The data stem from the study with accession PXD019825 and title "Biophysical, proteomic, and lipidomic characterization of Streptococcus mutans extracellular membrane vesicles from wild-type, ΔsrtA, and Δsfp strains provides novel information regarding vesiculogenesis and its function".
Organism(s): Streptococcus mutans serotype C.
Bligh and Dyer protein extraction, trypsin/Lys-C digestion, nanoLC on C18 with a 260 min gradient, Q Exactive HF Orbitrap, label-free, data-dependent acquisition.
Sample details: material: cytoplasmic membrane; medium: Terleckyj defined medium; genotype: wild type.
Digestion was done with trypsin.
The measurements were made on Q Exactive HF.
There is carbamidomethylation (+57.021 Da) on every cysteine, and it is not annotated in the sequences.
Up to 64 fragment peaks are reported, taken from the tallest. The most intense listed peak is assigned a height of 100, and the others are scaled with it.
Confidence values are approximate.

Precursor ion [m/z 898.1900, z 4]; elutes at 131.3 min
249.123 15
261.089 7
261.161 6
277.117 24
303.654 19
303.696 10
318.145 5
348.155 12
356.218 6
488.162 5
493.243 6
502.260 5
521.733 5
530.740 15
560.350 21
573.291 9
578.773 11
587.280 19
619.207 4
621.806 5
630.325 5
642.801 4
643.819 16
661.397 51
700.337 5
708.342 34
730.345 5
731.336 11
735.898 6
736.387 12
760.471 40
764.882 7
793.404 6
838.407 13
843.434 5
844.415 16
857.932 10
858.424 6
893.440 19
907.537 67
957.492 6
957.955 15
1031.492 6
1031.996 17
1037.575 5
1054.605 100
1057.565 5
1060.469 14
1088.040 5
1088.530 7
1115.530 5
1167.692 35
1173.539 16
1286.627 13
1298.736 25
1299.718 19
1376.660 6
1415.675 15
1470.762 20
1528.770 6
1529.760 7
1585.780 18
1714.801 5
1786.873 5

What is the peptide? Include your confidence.
STFKDHNTELLELFEAEDGDMIFFVTGSLKR (near certain, 99%)

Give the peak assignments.
249.123,int TF
261.161,int LF
277.117,int FE
318.145,b3-H2O
348.155,int FEA
356.218,int ELL
521.733,b9-H2O 2+
530.740,b9 2+
560.350,y5
578.773,b10-NH3 2+
587.280,b10 2+
643.819,b11 2+
661.397,y6
708.342,b12 2+
735.898,y13 2+
760.471,y7
764.882,b13 2+
793.404,y14 2+
838.407,b14 2+
857.932,y15 2+
893.440,y16 2+
907.537,y8
957.955,y17 2+
1031.492,y18 2+
1037.575,y9-NH3
1054.605,y9
1060.469,b9
1088.040,y19 2+
1167.692,y10
1173.539,b10
1286.627,b11
1298.736,y11
1415.675,b12
1470.762,y13
1528.770,b13
1529.760,b13 13C
1585.780,y14
1786.873,b15-H2O

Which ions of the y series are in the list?
y5, y6, y7, y8, y9, y10, y11, y13, y14, y15, y16, y17, y18 and y19.

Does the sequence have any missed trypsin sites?
Missed after K4 and K30; count 2.

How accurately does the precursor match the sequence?
The theoretical value, m/z 898.1934, yields a relative error of -3.8 ppm.

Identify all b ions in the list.
b9, b10, b11, b12, b13 and b14.